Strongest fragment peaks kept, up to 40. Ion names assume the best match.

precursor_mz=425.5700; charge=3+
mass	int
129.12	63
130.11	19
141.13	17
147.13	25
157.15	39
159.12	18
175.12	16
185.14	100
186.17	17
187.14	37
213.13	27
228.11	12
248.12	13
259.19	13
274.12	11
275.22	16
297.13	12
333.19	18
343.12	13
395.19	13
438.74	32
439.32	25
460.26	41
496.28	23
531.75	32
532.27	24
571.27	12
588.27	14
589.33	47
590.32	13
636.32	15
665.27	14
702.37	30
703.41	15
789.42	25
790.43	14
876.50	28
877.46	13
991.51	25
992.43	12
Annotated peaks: 147.13 [y1], 275.22 [y2], 460.26 [y4], 589.33 [y5], 702.37 [y6], 789.42 [y7], 395.19 [y7²⁺], 876.50 [y8], 438.74 [y8²⁺], 991.51 [y9], 496.28 [y9²⁺], 531.75 [y10²⁺], 588.27 [y11²⁺], 213.13 [b2], 129.12 [y1-H2O], 571.27 [y5-H2O], 185.14 [a2], 590.32 [y5+i], 703.41 [y6+i], 790.43 [y7+i], 877.46 [y8+i], 992.43 [y9+i]
Best match: VLADSSLEGQKK, firm, 99%
PTMs: none; Chemical formula: C54H95N15O20; Mass error: +0.3 ppm; Matched intensity: 65%; Measured neutral mass: 1273.688 Da

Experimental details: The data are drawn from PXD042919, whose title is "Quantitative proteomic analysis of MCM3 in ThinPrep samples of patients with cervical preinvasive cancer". Sample species: Homo sapiens. Pilot clinical proteomics study testing whether proteins measured in residual ThinPrep cervical cytology samples (notably MCM3 and EVPL) can discriminate women with no lesion (NILM), ASC-US and low-grade lesion or worse (≥LSIL). These runs are the label-free DDA shotgun analyses of individual patient ThinPrep samples, measured in monthly batches on two Orbitrap instruments; targeted PRM was used for quantification. Experimental condition: material: cervical cytology cells (ThinPrep liquid-based sample); method: Orbitrap Fusion Lumos, DDA. The protease used was trypsin. The fragment scans are low resolution (about ±0.5 m/z).